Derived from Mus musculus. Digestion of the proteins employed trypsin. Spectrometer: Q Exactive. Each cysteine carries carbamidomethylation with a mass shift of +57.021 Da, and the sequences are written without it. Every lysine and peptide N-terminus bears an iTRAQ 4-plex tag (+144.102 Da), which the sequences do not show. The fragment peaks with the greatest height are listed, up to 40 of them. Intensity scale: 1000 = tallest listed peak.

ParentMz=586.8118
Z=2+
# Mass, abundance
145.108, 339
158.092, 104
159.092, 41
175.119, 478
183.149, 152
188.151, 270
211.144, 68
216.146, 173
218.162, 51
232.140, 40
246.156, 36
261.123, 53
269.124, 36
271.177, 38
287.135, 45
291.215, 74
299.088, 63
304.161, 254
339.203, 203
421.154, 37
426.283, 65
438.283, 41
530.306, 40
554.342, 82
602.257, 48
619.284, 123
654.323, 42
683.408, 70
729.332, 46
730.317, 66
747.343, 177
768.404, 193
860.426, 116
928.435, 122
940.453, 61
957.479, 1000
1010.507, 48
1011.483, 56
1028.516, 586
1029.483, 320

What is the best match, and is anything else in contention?
1) APIQWEER | 0.99

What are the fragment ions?
intact tag at 145.108, y1-17 at 158.092, imm W at 159.092, y1 at 175.119, internal PI-28 at 183.149, a1 at 188.151, internal PI at 211.144, b1 at 216.146, y2-17 at 287.135, y2 at 304.161, internal PIQ at 339.203, b3 at 426.283, b4 at 554.342, y4-17 at 602.257, y4 at 619.284, internal PIQWE at 654.323, y5-18 at 729.332, y5-17 at 730.317, y5 at 747.343, y6 at 860.426, y7-17 at 940.453, y7 at 957.479

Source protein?
Isocitrate dehydrogenase [NAD] subunit alpha, mitochondrial (Idh3a, Q9D6R2), residues 59 to 66.

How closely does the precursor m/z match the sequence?
By calculation the m/z is 586.8127, which means an error of -1.5 ppm.